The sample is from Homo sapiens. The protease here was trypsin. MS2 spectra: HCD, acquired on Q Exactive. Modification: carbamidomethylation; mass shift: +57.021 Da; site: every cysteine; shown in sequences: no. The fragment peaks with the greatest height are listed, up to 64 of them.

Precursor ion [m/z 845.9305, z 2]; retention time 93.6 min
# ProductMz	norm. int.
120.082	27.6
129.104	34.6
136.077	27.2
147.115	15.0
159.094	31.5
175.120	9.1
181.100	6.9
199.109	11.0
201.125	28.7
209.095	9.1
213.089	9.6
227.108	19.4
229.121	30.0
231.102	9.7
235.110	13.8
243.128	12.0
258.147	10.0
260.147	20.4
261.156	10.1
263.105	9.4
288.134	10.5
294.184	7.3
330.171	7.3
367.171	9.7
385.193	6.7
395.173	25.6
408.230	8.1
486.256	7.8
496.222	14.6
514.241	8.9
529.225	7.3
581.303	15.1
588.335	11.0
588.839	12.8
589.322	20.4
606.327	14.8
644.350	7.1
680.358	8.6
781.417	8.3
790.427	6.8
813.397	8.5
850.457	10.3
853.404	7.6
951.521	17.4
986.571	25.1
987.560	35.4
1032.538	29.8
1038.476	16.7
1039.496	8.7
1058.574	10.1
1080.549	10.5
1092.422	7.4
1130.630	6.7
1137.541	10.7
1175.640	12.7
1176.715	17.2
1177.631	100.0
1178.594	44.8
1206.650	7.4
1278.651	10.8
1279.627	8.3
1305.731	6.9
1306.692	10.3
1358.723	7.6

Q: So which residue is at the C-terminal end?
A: Lysine [K].

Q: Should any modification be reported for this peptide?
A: No, none.

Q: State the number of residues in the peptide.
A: Residue count: 15.

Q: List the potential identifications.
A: {"EPWTPETGLVTDAFK": "99%"}

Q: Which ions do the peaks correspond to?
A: 147.115 (y_1) | 294.184 (y_2) | 581.303 (y_5) | 680.358 (y_6) | 850.457 (y_8) | 951.521 (y_9) | 1080.549 (y_10) | 1177.631 (y_11) | 589.322 (y_11++) | 1278.651 (y_12) | 781.417 (y_14++) | 227.108 (b_2) | 514.241 (b_4) | 129.104 (y_1-H2O) | 209.095 (b_2-H2O) | 395.173 (b_3-H2O) | 496.222 (b_4-H2O) | 199.109 (a_2) | 385.193 (a_3) | 120.082 (imm F) | 159.094 (imm W)

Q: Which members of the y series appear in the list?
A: y1, y2, y5, y6, y8, y9, y10, y11, y12 and y14.

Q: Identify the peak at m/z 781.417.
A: Ion: y_14++. m/z: 781.417. Corresponds to the last 14 residues (PWTPETGLVTDAFK), charge 2+.

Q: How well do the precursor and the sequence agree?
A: Referenced to the computed m/z of 845.9198, the error is +12.7 ppm.